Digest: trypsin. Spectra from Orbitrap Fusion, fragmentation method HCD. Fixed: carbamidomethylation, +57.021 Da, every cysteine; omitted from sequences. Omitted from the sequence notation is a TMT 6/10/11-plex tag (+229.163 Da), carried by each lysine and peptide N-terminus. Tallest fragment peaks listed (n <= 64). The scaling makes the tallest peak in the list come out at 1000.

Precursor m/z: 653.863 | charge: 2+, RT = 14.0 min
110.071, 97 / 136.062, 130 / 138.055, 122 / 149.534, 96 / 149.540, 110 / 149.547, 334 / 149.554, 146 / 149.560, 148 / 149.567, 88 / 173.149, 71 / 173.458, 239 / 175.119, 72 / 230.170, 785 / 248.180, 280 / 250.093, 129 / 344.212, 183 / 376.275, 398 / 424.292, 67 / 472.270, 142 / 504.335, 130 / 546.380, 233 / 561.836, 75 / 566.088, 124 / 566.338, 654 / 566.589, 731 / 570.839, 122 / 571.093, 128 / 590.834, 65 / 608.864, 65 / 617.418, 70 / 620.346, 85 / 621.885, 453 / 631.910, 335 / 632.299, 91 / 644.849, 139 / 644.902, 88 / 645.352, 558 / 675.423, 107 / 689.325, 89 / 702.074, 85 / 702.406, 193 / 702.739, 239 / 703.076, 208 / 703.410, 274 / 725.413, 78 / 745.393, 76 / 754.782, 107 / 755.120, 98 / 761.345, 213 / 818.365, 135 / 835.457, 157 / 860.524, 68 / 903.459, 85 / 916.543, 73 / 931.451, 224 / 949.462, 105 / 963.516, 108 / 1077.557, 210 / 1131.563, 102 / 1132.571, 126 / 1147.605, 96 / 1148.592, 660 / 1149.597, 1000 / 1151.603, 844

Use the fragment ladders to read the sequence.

The precursor at m/z 653.863, charge 2+, has a neutral mass of 1305.711 Da.

y series from the C-terminal end, starting value H2O + H+ (19.018):
y1 376.275: +357.257 = K(+229.16)
y3 546.380: +170.105 = possibly A + V, or G + L/I
y4 675.423: +129.043 = E
y5 835.457: +160.034 = C(+57.02)
y6 963.516: +128.059 = Q
Final y -> MH+: 343.20 = N with the terminal +229.16

Beginning at a proton (1.007), read the b ions from the N-terminus:
b1 344.212: +343.205 = N with the terminal +229.16
b2 472.270: +128.058 = Q
b3 632.299: +160.029 = C(+57.02)
b4 761.345: +129.046 = E
b5 818.365: +57.020 = G
b6 931.451: +113.086 = L/I
Remaining mass between the last b ion and MH+ - H2O: 357.26 = K(+229.16)

The sequence assigned to this spectrum is NQCEGIK, and its computed mass is 1305.712 Da. These steps cannot tell L from I.

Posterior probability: 99%
Peak assignments: y1 +K (376.275), y3 +GI (546.380), y4 +E (675.423), y5 +C (835.457), y6 +Q (963.516), b1 +N (344.212), b2 +Q (472.270), b3 +C (632.299), b4 +E (761.345), b5 +G (818.365), b6 +I (931.451), a6 (903.459), prec-NH3(2+) (645.352), cleaved tag (230.170)